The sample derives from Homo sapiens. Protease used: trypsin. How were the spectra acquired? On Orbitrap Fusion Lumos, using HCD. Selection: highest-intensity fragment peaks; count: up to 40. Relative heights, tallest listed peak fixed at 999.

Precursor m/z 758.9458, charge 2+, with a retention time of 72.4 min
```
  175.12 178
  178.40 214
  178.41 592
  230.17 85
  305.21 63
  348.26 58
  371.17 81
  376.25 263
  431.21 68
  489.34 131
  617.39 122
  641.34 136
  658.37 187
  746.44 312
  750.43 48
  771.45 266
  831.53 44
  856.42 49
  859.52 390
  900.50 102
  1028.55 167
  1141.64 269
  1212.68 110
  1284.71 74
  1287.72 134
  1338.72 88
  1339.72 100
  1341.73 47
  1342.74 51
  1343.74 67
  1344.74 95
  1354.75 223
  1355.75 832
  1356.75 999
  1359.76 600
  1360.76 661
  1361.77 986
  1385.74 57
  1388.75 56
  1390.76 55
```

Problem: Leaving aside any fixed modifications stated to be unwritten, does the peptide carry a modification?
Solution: Yes. The peptide carries the following: a TMTpro tag on the N-terminus and carbamidomethylation on C8.

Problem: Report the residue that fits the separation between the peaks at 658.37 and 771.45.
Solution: The gap comes to 113.08. The residue that fits is leucine or isoleucine (L/I), residue mass 113.08.

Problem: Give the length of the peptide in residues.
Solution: 10 residues in total.

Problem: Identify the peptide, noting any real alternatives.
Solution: {"(+304.21)-ALQELPLC(+57.02)LR": 0.99}

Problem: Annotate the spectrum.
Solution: y1 = 175.12; intact tag = 305.21; a1 = 348.26; int(PLC(+57.02)) = 371.17; b1 = 376.25; y3-NH3 = 431.21; b2 = 489.34; b3 = 617.39; y5-NH3 = 641.34; y5 = 658.37; b4 = 746.44; parent-NH3²⁺ = 750.43; y6 = 771.45; a5 = 831.53; b5 = 859.52; y7 = 900.50; y8 = 1028.55; y9 = 1141.64